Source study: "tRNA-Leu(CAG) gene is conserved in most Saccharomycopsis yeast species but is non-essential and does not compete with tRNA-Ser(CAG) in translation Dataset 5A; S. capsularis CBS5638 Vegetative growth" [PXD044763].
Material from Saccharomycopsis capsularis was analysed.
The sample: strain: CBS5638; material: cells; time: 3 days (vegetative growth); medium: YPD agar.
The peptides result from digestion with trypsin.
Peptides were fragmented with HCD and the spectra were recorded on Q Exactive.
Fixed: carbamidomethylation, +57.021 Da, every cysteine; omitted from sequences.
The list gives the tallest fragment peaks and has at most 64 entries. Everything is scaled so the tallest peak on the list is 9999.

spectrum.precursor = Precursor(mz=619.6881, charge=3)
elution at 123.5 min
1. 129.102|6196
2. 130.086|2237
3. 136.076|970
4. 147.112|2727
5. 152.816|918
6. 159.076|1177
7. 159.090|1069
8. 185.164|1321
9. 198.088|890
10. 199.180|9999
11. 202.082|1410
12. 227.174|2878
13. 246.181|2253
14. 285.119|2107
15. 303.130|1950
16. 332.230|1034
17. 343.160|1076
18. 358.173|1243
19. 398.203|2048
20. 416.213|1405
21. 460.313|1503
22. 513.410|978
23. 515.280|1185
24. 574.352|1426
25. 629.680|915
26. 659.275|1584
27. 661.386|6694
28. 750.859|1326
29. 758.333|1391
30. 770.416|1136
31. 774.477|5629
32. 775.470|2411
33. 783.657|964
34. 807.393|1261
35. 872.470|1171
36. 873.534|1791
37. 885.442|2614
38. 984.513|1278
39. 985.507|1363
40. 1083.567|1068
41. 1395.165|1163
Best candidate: LLNDKWDVVLSNTLVK
Est. probability: 99%
Could also be: none
Mods: none
Theoretical neutral mass: 1856.0407 Da
Precursor error: +0.9 ppm
Bond coverage: 11 of 15
Protein match: MICOS complex subunit MIC10 (DASC09_060180, A0AAV5QVD3)
Residues: 16-31
Measured neutral mass: 1856.042 Da
Fragment ions: 147.112: y1, 246.181: y2, 460.313: y4, 574.352: y5, 661.386: y6, 774.477: y7, 873.534: y8, 872.470: y15^2+, 227.174: b2, 770.416: b6, 885.442: b7, 984.513: b8, 1083.567: b9, 129.102: y1-H2O, 130.086: y1-NH3, 199.180: a2, 202.082: int(SN), 285.119: int(SNT-H2O), 303.130: int(SNT), 343.160: int(LND), 358.173: int(NDK), 416.213: int(LSNT), 159.090: Imm-W